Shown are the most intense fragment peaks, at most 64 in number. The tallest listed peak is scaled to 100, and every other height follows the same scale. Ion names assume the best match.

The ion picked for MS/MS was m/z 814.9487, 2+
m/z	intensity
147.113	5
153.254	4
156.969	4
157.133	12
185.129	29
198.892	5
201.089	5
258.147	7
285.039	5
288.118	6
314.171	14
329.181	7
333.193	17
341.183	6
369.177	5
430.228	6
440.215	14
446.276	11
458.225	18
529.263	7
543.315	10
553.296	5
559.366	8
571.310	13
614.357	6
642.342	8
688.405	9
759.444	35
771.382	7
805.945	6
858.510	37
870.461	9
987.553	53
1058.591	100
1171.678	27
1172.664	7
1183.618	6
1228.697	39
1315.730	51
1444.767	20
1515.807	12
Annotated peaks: 147.113 y1 | 333.193 y2 | 446.276 y3 | 559.366 y4 | 688.405 y5 | 759.444 y6 | 858.510 y7 | 987.553 y8 | 1058.591 y9 | 1171.678 y10 | 1228.697 y11 | 1315.730 y12 | 1444.767 y13 | 1515.807 y14 | 185.129 b2 | 314.171 b3 | 458.225 b5 | 571.310 b6 | 642.342 b7 | 771.382 b8 | 870.461 b9 | 1183.618 b12 | 440.215 b5-H2O | 553.296 b6-H2O | 157.133 a2 | 430.228 a5 | 543.315 a6 | 614.357 a7 | 805.945 precursor-H2O++ | 201.089 AE internal | 258.147 SGL internal | 288.118 AES internal | 329.181 SGLA internal
ID: IAESGLAEVAELLWK
Confidence in the match: very high
Mods: none; Chemical formula: C75H121N17O23; Mass error: +0.4 ppm; Bonds covered: 14 of 14; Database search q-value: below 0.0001; Organism: Ferrimicrobium acidiphilum; Measured neutral mass: 1627.883 Da

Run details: Sample source (organism): Ferrimicrobium acidiphilum DSM 19497. Protease for the digest: trypsin. Fragmentation was carried out by HCD, with Orbitrap Fusion as the instrument.